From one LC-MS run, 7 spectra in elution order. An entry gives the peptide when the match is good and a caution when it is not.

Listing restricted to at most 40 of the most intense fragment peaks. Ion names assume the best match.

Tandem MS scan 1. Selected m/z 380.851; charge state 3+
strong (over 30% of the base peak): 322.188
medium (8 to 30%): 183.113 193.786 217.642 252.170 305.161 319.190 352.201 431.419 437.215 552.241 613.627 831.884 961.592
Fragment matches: [(322.188, "y2"), (437.215, "y3"), (552.241, "y4"), (305.161, "y2-NH3")]
Peptide: M[+15.9949]LKAEDDFR (prob. 0.90)
Modifications: oxidation on M1; Theoretical neutral mass: 1139.5281 Da; Source protein: Membrane fusion efflux protein, putative (CT1348, Q8KCR5); Residues: 126-134; Protein's organism: Chlorobaculum tepidum

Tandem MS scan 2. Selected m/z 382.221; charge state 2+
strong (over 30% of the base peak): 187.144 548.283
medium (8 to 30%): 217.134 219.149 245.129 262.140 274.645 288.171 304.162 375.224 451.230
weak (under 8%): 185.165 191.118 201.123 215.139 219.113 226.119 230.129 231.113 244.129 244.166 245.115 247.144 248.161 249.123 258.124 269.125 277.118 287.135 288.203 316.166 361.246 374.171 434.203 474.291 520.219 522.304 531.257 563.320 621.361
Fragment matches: [(262.140, "y2"), (375.224, "y3"), (474.291, "y4"), (621.361, "y5"), (244.129, "y2-H2O"), (245.115, "y2-NH3")]
Peptide: AAFVIDK (prob. 0.90)
Modifications: none; Theoretical neutral mass: 762.4276 Da; Source protein: Ferrous iron transport protein B (feoB-2, Q8KGB2); Residues: 383-389; Protein's organism: Chlorobaculum tepidum

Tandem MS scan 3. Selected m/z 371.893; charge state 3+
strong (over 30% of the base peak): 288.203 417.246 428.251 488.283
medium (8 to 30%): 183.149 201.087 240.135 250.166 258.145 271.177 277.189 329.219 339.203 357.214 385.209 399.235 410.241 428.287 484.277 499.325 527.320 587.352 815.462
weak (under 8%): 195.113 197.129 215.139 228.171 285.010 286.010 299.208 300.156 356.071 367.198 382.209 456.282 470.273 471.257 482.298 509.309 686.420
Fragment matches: [(288.203, "y2"), (417.246, "y3"), (488.283, "y4"), (587.352, "y5"), (686.420, "y6"), (815.462, "y7"), (299.208, "b3"), (428.251, "b4"), (527.320, "b5"), (271.177, "y2-NH3"), (399.235, "y3-H2O"), (470.273, "y4-H2O"), (471.257, "y4-NH3"), (410.241, "b4-H2O"), (509.309, "b5-H2O"), (499.325, "a5"), (201.087, "int. AE"), (228.171, "int. VK"), (240.135, "int. KE-H2O"), (258.145, "int. KE"), (300.156, "int. VAE"), (339.203, "int. VKE-H2O"), (357.214, "int. VKE"), (456.282, "int. VKEV")]
Peptide: AVKEVVAELR (prob. 0.99)
Modifications: none; Theoretical neutral mass: 1112.6554 Da; Source protein: Chaperonin GroEL (groEL, Q8KF02); Residues: 123-132; Protein's organism: Chlorobaculum tepidum

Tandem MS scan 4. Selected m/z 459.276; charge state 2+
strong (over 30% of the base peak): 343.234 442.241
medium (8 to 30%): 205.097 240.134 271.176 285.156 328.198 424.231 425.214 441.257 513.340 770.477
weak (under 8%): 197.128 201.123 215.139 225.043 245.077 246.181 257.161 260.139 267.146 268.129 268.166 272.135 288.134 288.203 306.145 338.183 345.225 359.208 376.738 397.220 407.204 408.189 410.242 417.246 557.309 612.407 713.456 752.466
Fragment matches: [(246.181, "y2"), (343.234, "y3"), (513.340, "y5"), (612.407, "y6"), (713.456, "y7"), (770.477, "y8"), (205.097, "b2"), (306.145, "b3"), (752.466, "y8-H2O"), (376.738, "y8-H2O²⁺"), (288.134, "b3-H2O"), (557.309, "b6-H2O"), (268.166, "int. GLP")]
Peptide: FGTVGLPVK (prob. 0.99)
Modifications: none; Theoretical neutral mass: 916.5382 Da; Source protein: Long-chain-fatty-acid--CoA ligase, putative (CT1156, Q8KD98); Residues: 437-445; Protein's organism: Chlorobaculum tepidum

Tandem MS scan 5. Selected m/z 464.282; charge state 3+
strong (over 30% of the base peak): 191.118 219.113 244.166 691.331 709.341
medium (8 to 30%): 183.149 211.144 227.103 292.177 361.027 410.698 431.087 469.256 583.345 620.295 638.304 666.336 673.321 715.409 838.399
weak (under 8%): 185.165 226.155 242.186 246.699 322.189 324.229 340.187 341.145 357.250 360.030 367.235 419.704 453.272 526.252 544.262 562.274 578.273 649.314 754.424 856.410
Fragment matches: [(244.166, "y2"), (357.250, "y3"), (583.345, "y5"), (292.177, "y5²⁺"), (242.186, "b2"), (453.272, "b8²⁺"), (226.155, "y2-H2O")]
Peptide: LKPLLENPEIPK (prob. 0.90)
Modifications: none; Theoretical neutral mass: 1389.8232 Da; Source protein: DNA polymerase I (polA, Q8KBW5); Residues: 426-437; Protein's organism: Chlorobaculum tepidum

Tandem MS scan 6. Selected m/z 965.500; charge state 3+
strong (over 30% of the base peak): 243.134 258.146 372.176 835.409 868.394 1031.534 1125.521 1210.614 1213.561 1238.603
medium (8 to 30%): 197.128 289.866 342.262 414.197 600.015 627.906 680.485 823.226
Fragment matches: [(835.409, "y8"), (1031.534, "y10"), (258.146, "b3"), (1125.521, "b11"), (1238.603, "b12"), (1210.614, "a12"), (414.197, "int. EGNL")]
Peptide: TGVPQRDAEGNLVIGADGLPVTGSENSIK (prob. 0.60)

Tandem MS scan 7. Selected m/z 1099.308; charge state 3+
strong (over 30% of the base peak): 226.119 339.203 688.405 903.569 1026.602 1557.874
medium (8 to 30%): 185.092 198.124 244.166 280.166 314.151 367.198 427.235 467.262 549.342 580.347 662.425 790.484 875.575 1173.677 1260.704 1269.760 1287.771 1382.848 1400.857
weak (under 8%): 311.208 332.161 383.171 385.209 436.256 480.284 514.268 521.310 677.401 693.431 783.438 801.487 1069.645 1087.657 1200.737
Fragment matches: [(244.166, "y2"), (688.405, "y6"), (801.487, "y7"), (1026.602, "y9"), (1173.677, "y10"), (1260.704, "y11"), (1557.874, "y14"), (549.342, "b5"), (662.425, "b6"), (790.484, "b7"), (903.569, "b8"), (1087.657, "b10"), (1200.737, "b11"), (1287.771, "b12"), (1400.857, "b13"), (1069.645, "b10-H2O"), (1269.760, "b12-H2O"), (1382.848, "b13-H2O"), (875.575, "a8"), (185.092, "int. PS"), (198.124, "int. PQ-CO"), (226.119, "int. PQ"), (314.151, "int. SFP-H2O"), (332.161, "int. SFP"), (339.203, "int. LPQ"), (385.209, "int. PSIS"), (436.256, "int. PLPQ"), (467.262, "int. PQIQ"), (580.347, "int. PQIQL"), (677.401, "int. PLPQIQ")]
Peptide: LPLPQIQLPSISLPQLPSISFPQLPFSLPK (prob. 0.99)
Modifications: none; Theoretical neutral mass: 3294.8996 Da; Source protein: Chlorosome protein I (csmI, O68988); Residues: 184-213; Protein's organism: Chlorobaculum tepidum

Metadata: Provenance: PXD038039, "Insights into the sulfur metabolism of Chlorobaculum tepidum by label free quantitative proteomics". Sample origin: Chlorobaculum tepidum TLS. The sample: material: extracellular sulfur globules; time: 20 hours post incubation. Peptides were produced with trypsin as the protease. Fragmentation used: HCD.